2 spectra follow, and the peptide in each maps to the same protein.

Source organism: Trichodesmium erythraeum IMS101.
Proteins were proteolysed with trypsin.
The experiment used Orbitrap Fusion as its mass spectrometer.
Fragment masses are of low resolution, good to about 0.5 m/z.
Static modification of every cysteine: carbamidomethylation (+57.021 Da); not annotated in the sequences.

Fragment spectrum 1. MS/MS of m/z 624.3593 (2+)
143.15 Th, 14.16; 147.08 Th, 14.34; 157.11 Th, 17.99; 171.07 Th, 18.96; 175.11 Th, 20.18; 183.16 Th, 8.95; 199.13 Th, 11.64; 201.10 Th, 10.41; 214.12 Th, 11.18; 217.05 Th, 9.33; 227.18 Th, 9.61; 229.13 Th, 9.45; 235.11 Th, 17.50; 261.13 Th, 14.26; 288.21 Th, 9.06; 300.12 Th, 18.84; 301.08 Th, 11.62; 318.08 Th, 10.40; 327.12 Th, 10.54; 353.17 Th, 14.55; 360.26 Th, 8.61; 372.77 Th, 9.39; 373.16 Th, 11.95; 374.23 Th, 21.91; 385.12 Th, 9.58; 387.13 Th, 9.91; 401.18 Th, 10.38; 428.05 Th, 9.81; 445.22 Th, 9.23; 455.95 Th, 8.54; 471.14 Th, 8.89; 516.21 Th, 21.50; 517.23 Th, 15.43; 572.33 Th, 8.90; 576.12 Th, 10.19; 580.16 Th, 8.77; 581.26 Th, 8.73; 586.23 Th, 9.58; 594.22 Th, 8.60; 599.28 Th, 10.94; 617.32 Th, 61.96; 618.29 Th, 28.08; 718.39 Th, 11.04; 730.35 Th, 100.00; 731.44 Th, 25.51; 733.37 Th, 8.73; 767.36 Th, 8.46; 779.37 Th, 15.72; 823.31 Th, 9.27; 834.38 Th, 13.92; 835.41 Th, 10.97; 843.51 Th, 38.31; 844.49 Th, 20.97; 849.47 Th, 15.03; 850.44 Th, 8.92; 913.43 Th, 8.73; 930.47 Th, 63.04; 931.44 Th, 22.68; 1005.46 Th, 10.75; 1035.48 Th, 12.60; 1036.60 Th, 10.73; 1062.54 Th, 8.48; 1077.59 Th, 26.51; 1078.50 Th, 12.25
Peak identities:
m/z 143.15: a2+
m/z 157.11: y1-H2O+
m/z 171.07: b2+
m/z 175.11: y1+
m/z 288.21: y2+
m/z 300.12: b3-H2O+
m/z 318.08: b3+
m/z 387.13: b4-H2O+
m/z 516.21: y4+
m/z 599.28: y5-H2O+
m/z 617.32: y5+
m/z 618.29: y5+ iso1
m/z 730.35: y6+
m/z 731.44: y6+ iso1
m/z 843.51: y7+
m/z 844.49: y7+ iso1
m/z 930.47: y8+
m/z 931.44: y8+ iso1
m/z 1077.59: y9+
m/z 1078.50: y9+ iso1
Rank 1: VAFSLLTNNLR - 0.99

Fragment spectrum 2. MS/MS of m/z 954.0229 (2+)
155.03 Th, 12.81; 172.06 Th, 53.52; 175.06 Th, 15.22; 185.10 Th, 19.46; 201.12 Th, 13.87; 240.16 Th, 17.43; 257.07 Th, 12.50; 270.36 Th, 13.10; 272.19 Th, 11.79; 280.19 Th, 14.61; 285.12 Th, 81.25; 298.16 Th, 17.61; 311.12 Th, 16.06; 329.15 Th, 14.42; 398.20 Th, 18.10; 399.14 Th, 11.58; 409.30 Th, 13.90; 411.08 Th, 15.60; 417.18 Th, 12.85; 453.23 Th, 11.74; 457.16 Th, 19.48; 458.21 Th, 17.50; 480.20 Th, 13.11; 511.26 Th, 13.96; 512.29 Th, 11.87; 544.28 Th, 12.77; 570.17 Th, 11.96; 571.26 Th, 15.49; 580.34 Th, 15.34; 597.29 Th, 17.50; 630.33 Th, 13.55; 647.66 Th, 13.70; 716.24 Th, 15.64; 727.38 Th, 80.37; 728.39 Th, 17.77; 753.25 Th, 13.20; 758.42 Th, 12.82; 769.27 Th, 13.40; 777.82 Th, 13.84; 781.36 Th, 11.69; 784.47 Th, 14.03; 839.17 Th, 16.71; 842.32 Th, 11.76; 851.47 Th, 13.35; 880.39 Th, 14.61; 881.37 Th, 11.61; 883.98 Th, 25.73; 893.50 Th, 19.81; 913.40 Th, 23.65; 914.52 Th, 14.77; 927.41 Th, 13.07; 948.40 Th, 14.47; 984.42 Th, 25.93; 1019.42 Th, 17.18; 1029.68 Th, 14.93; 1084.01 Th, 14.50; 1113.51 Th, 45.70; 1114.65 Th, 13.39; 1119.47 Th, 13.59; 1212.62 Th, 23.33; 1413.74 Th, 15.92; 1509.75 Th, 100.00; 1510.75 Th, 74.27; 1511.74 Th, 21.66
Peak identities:
m/z 155.03: b2-NH3+
m/z 172.06: b2+
m/z 175.06: y1+
m/z 257.07: a3+ or y2-NH3+
m/z 285.12: b3+
m/z 398.20: b4+
m/z 458.21: y4+
m/z 511.26: y5-H2O+
m/z 630.33: y6+
m/z 727.38: y7+
m/z 728.39: y7+ iso1
m/z 913.40: y8+
m/z 914.52: y8+ iso1
m/z 984.42: y9+
m/z 1113.51: y10+
m/z 1114.65: y10+ iso1
m/z 1212.62: y11+
m/z 1509.75: y14+
m/z 1510.75: y14+ iso1
Rank 1: GNLLPSLVEAWPTASPVR - 0.99

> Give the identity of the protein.
Protein serine/threonine phosphatase (Tery_1950, Q113X1).

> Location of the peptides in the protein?
GNLLPSLVEAWPTASPVR (128-145), VAFSLLTNNLR (165-175).

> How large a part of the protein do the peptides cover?
The peptides cover 29 of the 645 residues, i.e. 4%.